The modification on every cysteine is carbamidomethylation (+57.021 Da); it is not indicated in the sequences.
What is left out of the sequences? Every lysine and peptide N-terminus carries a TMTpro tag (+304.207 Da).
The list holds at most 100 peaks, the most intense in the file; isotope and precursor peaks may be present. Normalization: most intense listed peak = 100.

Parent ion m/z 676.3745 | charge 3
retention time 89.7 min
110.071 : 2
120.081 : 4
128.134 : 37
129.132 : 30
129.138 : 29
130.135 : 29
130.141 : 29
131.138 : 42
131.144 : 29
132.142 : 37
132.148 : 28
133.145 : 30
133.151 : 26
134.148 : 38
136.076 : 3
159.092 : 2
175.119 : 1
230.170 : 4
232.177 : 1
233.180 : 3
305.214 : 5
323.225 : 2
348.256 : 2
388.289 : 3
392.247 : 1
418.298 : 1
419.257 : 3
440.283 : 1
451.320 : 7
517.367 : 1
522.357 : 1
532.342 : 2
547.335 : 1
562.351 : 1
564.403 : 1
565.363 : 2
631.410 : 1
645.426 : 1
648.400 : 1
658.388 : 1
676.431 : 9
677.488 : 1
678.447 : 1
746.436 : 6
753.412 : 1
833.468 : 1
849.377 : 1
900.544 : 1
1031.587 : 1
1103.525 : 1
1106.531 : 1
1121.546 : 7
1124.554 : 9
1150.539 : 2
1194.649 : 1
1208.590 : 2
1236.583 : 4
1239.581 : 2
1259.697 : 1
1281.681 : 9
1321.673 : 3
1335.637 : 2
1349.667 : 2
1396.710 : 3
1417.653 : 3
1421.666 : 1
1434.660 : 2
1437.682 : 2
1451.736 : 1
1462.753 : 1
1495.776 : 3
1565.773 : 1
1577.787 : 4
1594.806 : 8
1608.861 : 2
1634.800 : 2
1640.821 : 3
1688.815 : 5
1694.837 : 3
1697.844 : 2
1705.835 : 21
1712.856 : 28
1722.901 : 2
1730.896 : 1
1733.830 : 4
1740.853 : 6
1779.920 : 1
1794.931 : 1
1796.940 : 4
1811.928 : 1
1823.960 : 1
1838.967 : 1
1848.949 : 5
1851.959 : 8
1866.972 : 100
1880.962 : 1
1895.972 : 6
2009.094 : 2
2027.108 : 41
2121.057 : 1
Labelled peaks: no ion series assigned
Putative IDs: unassigned

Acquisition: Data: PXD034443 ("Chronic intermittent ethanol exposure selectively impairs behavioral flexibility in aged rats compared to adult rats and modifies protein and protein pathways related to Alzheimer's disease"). Species sampled: Rattus norvegicus. Conditions of this sample: material: hippocampus; time: aged (70 weeks old at start); tmt mix: ethanol gavage and water gavage rats; fraction: 16. Peptides were generated by digestion with trypsin. Acquisition was done on Q Exactive HF.